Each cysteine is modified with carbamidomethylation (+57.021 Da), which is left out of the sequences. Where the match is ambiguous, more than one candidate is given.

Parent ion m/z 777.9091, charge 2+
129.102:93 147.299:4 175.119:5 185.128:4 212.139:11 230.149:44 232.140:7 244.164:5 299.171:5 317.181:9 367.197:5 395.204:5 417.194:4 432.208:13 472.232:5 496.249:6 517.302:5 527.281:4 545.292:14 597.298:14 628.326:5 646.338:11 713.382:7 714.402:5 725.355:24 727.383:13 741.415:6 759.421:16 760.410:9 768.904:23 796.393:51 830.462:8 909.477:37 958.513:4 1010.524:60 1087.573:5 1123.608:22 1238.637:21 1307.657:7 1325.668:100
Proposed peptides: {"TKSDLTLAQTTYGR": 0.99}
Formula: C66H111N19O24
Calculated monoisotopic mass: 1553.8049 Da
Error: -0.8 ppm
Backbone bonds with an ion: 13 of 13
Neutral mass: 1553.804 Da
Order not shown by the fragments: none
Fragment matches:
129.102 93 ?
147.299 4 ?
175.119 5 y1
185.128 4 LA internal
212.139 11 b2-H2O
230.149 44 b2
232.140 7 y2
244.164 5 ?
299.171 5 b3-H2O
317.181 9 b3
367.197 5 ?
395.204 5 y3
417.194 4 SDLT internal
432.208 13 b4
472.232 5 ?
496.249 6 y4
517.302 5 ?
527.281 4 b5-H2O
545.292 14 b5
597.298 14 y5
628.326 5 b6-H2O
646.338 11 b6
713.382 7 ?
714.402 5 ?
725.355 24 y6
727.383 13 y13++
741.415 6 b7-H2O
759.421 16 b7
760.410 9 ?
768.904 23 precursor-H2O++
796.393 51 y7
830.462 8 b8
909.477 37 y8
958.513 4 b9
1010.524 60 y9
1087.573 5 ?
1123.608 22 y10
1238.637 21 y11
1307.657 7 y12-H2O
1325.668 100 y12

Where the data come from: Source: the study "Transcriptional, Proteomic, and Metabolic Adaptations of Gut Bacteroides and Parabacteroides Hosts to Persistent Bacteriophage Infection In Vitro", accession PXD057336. Digested with trypsin. MS/MS on Orbitrap Exploris 480, fragmentation by HCD.